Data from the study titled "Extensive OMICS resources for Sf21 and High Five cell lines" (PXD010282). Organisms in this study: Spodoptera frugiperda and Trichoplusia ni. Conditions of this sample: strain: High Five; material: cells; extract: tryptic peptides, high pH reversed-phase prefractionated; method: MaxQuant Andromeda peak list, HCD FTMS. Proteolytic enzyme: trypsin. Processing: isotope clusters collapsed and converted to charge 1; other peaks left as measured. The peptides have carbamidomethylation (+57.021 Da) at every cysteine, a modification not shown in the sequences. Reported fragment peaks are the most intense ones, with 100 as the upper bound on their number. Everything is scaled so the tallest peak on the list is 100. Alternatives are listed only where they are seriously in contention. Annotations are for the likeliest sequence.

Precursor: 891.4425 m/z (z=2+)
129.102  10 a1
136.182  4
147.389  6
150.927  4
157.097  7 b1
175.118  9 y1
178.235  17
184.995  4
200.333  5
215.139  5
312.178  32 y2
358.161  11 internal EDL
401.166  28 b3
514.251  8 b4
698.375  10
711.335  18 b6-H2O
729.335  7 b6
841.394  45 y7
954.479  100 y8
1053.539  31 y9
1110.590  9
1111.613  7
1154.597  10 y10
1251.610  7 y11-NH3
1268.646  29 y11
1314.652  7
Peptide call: [Carbamyl]-IEDLNTVLGQTQDHR - 90%
PTMs: carbamylation on the N-terminus; Molecular formula: C73H120N24O28; Mass error: +0.0 ppm; Share of listed intensity explained: 82%; Precursor neutral mass: 1780.870 Da; Order not fixed by the main ion series: E2-D3, G9-D13